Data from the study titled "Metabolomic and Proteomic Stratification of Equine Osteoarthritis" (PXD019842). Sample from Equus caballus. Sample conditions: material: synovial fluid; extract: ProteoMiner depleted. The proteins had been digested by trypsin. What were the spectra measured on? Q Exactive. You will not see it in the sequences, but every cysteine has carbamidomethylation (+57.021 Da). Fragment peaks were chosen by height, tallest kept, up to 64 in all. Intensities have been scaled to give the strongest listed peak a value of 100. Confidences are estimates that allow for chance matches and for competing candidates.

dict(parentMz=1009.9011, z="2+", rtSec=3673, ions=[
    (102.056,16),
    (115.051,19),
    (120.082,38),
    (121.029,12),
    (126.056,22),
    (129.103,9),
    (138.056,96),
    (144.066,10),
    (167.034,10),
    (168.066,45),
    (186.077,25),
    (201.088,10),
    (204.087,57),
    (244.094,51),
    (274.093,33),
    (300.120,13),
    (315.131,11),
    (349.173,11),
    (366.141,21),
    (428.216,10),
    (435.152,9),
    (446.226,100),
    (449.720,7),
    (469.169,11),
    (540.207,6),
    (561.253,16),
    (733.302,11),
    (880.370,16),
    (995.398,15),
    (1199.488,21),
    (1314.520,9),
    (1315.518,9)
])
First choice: GGEAGDAFDGFDFGDDPSDK
P(correct): 0.99
PTMs: none
Formula: C86H115N21O36
Precursor mass error: +3.1 ppm
Intensity explained: 55%
Protein: Fibrinogen gamma chain (FGG, F6W2Y1)
Organism: Equus caballus
Order not shown by the fragments: G5-F8, G10-F11, G14-D15, S18-K20
Fragment ions: y4+ = 446.23, b3+ = 244.09, immonium F = 120.08, y11+ = 1199.49, b2+ = 115.05, y5+ = 561.25, y8+ = 880.37, immonium E = 102.06, y9+ = 995.40, int DPS = 300.12, y7+ = 733.30, b6-H2O+ = 469.17, b4+ = 315.13, y3+ = 349.17, int EA = 201.09, y4-H2O+ = 428.22, y12+ isotope = 1315.52, y12+ = 1314.52, int DGFD = 435.15, y1-H2O+ = 129.10, b7-H2O+ = 540.21